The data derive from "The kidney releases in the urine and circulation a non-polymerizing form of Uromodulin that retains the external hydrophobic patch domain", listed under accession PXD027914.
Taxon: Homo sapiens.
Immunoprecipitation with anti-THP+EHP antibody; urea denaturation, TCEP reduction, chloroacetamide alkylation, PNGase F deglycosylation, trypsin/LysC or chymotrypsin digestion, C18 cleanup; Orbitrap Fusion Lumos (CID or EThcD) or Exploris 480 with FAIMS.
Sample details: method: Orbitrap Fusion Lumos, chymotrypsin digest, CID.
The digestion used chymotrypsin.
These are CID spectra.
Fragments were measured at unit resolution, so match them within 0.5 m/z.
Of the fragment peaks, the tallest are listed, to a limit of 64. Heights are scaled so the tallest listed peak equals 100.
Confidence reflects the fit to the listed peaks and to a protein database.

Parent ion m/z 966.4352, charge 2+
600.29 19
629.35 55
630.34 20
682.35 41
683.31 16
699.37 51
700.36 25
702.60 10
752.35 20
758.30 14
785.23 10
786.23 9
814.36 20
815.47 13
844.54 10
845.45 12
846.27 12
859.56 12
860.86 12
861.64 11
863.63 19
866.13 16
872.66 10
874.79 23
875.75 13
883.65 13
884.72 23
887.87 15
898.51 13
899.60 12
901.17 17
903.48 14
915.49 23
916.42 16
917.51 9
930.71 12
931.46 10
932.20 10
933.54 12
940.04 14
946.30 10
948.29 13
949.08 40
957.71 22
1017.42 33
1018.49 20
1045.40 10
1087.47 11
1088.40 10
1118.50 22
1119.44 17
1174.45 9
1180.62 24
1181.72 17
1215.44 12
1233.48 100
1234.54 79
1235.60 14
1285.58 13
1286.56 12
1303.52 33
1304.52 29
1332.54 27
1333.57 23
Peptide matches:
- ADNWLVDTGDSEPQSQGL [0.90]
Mods: none | Calculated mass: 1930.8545 Da | Share of listed intensity explained: 59% | Backbone bonds with an ion: 7 of 17 | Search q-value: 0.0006 | From protein: Dipeptidase 1 (DPEP1, P16444) | Protein positions: 175-192 | Residues whose order the peaks leave open: A1-L5, G9-D10, P13-L18
Fragment assignments:
600.29: b5
629.35: y6
630.34: y6 isotope
682.35: b6-NH3
683.31: b6-NH3 isotope
699.37: b6
700.36: b6 isotope
758.30: y7
814.36: b7
815.47: b7 isotope
845.45: y8
915.49: b8
916.42: b8 isotope
957.71: precursor-H2O++
1017.42: y10
1018.49: y10 isotope
1087.47: b10
1118.50: y11
1119.44: y11 isotope
1174.45: b11
1233.48: y12
1234.54: y12 isotope
1285.58: b12-H2O
1303.52: b12
1304.52: b12 isotope
1332.54: y13
1333.57: y13 isotope